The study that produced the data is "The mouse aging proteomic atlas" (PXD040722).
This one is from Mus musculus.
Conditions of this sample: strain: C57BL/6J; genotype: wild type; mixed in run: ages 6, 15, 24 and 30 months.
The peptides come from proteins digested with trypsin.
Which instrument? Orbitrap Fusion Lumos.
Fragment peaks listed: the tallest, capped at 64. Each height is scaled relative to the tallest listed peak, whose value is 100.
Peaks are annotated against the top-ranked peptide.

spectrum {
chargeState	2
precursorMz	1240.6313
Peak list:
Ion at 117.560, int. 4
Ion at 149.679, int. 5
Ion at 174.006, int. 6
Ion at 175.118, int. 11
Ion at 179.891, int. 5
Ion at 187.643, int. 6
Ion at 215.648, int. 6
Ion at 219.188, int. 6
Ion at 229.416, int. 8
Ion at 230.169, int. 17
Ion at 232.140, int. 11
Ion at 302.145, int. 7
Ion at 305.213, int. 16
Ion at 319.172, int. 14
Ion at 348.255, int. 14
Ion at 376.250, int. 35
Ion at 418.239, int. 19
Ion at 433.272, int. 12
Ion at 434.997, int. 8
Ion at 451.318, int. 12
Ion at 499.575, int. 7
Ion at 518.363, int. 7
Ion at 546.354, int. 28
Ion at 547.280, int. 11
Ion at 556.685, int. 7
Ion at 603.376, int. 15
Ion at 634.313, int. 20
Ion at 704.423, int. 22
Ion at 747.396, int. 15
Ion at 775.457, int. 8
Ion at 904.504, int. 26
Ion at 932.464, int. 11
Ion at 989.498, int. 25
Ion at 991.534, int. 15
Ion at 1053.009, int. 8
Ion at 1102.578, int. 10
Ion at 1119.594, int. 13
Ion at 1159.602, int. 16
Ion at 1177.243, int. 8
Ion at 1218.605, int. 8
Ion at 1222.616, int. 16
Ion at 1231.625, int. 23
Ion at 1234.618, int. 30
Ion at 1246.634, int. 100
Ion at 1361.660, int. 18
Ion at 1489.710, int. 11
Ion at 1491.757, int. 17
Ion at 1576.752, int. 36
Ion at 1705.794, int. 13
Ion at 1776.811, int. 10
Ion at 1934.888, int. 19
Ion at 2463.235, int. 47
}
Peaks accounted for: 175.118 y1 +R | 232.140 y2 +G | 319.172 y3 +S | 418.239 y4 +V | 547.280 y5 +E | 634.313 y6 +S | 747.396 y7 +L | 989.498 y10 +GGQ | 1102.578 y11 +L | 1159.602 y12 +G | 1246.634 y13 +S | 1361.660 y14 +N[Deamidated] | 1489.710 y15 +Q | 1576.752 y16 +S | 1705.794 y17 +E | 1934.888 y20 +GTA | 1053.009 y22 2+ +GL | 376.250 b1 +[TMTpro]-A | 433.272 b2 +G | 546.354 b3 +L | 603.376 b4 +G | 704.423 b5 +T | 775.457 b6 +A | 904.504 b7 +E | 991.534 b8 +S | 1119.594 b9 +Q | 1234.618 b10 +N[Deamidated] | 1491.757 b13 +SGL | 302.145 y3-NH3 | 348.255 a1 | 518.363 a3 | 1231.625 parent-H2O 2+ | 305.213 whole tag
Best hit: [TMTpro]-AGLGTAESQN[Deamidated]SGLGGQLSEVSGR - 99%
Modified residues: a TMTpro tag on the N-terminus and deamidation on N10
Molecular formula: C95[13C]7H171N29[15N]2O40
Mass error: +0.2 ppm
Matched intensity: 77%
Bond coverage: 20 of 22
Organism: Mus musculus
Neutral mass: 2479.248 Da
Order not fixed by the main ion series: G14-Q16